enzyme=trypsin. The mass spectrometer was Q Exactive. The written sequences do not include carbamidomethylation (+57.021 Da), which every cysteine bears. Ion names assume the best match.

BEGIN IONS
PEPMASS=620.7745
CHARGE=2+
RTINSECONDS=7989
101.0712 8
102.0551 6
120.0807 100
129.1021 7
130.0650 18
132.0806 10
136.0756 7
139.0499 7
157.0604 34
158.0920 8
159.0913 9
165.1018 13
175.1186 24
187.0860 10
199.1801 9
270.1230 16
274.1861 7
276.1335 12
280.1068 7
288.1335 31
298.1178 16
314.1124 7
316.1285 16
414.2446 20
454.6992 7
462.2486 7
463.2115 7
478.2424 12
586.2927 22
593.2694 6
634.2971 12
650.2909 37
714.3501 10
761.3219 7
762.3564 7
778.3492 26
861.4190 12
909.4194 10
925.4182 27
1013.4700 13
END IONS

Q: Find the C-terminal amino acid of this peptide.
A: Arginine [R].

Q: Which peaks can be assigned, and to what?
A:
m/z 120.0807: Imm-F
m/z 650.2909: y6
m/z 288.1335: a2
m/z 925.4182: y8
m/z 778.3492: y7
m/z 175.1186: y1
m/z 586.2927: y6-CH4SO
m/z 414.2446: y4-CH4SO
m/z 298.1178: b2-H2O
m/z 316.1285: b2
m/z 478.2424: y4
m/z 861.4190: y8-CH4SO
m/z 276.1335: FQ internal
m/z 714.3501: y7-CH4SO
m/z 159.0913: Imm-W
m/z 101.0712: Imm-Q
m/z 158.0920: y1-NH3
m/z 274.1861: y2
m/z 761.3219: y7-NH3
m/z 463.2115: y8^2
m/z 454.6992: y8-NH3^2
m/z 593.2694: y5
m/z 102.0551: a1

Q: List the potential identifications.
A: EWFQGDGM(ox)VR
Posterior probability: 99%
Next best: none

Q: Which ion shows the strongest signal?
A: m/z 120.0807, ion Imm-F, the immonium ion of phenylalanine.